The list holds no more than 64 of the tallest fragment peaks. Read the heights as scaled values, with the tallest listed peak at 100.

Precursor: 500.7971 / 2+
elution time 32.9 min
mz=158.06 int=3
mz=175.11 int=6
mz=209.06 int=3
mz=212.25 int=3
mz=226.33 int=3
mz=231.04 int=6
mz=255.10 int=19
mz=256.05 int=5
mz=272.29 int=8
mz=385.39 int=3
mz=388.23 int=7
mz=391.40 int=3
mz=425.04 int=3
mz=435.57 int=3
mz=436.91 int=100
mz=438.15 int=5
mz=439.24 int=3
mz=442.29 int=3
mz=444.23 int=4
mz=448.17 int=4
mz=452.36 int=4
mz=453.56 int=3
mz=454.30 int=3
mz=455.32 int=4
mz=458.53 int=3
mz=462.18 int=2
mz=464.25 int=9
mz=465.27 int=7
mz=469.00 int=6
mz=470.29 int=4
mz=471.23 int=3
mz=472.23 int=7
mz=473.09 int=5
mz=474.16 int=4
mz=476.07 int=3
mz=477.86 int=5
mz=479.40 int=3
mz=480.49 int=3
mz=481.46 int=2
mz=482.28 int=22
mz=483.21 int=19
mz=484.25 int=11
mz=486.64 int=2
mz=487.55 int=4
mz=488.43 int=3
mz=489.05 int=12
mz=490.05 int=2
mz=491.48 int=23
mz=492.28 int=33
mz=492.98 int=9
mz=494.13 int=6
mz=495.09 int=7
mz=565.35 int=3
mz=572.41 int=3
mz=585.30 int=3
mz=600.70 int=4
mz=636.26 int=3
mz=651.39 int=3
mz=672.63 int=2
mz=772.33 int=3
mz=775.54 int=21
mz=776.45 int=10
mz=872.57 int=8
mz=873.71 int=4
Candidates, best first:
- KPPIQYVR (probable, 90%)
Modified residues: none
Calculated mass: 999.5866 Da
Error: -6.9 ppm
Explained intensity: 38%
Cleavages seen: 4 of 7
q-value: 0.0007
From protein: E3 ubiquitin-protein ligase ZFP91 (ZFP91, Q96JP5)
Precursor neutral mass: 999.580 Da
Order taken from the database: P3-I4, Q5-V7
Assignments:
mz=158.06 int=3 unassigned
mz=175.11 int=6 y1
mz=209.06 int=3 b2-NH3
mz=212.25 int=3 unassigned
mz=226.33 int=3 unassigned
mz=231.04 int=6 unassigned
mz=255.10 int=19 unassigned
mz=256.05 int=5 unassigned
mz=272.29 int=8 unassigned
mz=385.39 int=3 unassigned
mz=388.23 int=7 unassigned
mz=391.40 int=3 unassigned
mz=425.04 int=3 unassigned
mz=435.57 int=3 unassigned
mz=436.91 int=100 y7++
mz=438.15 int=5 unassigned
mz=439.24 int=3 unassigned
mz=442.29 int=3 unassigned
mz=444.23 int=4 unassigned
mz=448.17 int=4 unassigned
mz=452.36 int=4 unassigned
mz=453.56 int=3 unassigned
mz=454.30 int=3 unassigned
mz=455.32 int=4 unassigned
mz=458.53 int=3 unassigned
mz=462.18 int=2 unassigned
mz=464.25 int=9 unassigned
mz=465.27 int=7 unassigned
mz=469.00 int=6 unassigned
mz=470.29 int=4 unassigned
mz=471.23 int=3 unassigned
mz=472.23 int=7 unassigned
mz=473.09 int=5 unassigned
mz=474.16 int=4 unassigned
mz=476.07 int=3 unassigned
mz=477.86 int=5 unassigned
mz=479.40 int=3 unassigned
mz=480.49 int=3 unassigned
mz=481.46 int=2 unassigned
mz=482.28 int=22 unassigned
mz=483.21 int=19 unassigned
mz=484.25 int=11 unassigned
mz=486.64 int=2 unassigned
mz=487.55 int=4 unassigned
mz=488.43 int=3 unassigned
mz=489.05 int=12 unassigned
mz=490.05 int=2 unassigned
mz=491.48 int=23 unassigned
mz=492.28 int=33 p-H2O++
mz=492.98 int=9 unassigned
mz=494.13 int=6 unassigned
mz=495.09 int=7 unassigned
mz=565.35 int=3 y4
mz=572.41 int=3 unassigned
mz=585.30 int=3 unassigned
mz=600.70 int=4 unassigned
mz=636.26 int=3 unassigned
mz=651.39 int=3 unassigned
mz=672.63 int=2 unassigned
mz=772.33 int=3 unassigned
mz=775.54 int=21 y6
mz=776.45 int=10 y6 13C
mz=872.57 int=8 y7
mz=873.71 int=4 y7 13C

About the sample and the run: The sample was prepared from Homo sapiens. Proteolytic enzyme: trypsin. Setup: LTQ Orbitrap Velos, CID. The fragment scans are low resolution (about ±0.5 m/z).